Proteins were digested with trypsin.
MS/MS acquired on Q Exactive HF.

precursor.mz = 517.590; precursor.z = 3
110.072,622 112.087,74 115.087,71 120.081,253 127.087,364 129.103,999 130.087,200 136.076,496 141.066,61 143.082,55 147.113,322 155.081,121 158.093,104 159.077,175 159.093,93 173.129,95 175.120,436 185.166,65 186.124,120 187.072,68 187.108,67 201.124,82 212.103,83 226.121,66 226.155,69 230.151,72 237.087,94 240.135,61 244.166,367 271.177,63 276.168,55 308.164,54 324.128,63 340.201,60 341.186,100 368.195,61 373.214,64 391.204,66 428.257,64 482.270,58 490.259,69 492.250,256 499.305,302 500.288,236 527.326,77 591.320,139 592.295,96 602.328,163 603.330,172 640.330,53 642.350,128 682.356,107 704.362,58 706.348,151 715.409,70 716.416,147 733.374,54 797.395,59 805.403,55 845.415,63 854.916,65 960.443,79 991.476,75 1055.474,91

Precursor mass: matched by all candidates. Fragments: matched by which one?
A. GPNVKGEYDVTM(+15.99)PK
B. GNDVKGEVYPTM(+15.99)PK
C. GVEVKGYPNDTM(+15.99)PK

Best fit: A

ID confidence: confident, 99%
Fragment annotation: a2 at 127.087, y1-H2O at 129.103, y1-NH3 at 130.087, imm. Y at 136.076, y1 at 147.113, b2 at 155.081, y2-H2O at 226.155, b5-NH3++ at 240.135, y2 at 244.166, a4 at 340.201, b4 at 368.195, y3 at 391.204, y4 at 492.250, y5 at 591.320, y10++ at 592.295, y6-CH4SO at 642.350, b7 at 682.356, y6 at 706.348, b8 at 845.415, b9 at 960.443, y9-CH4SO at 991.476, y9 at 1055.474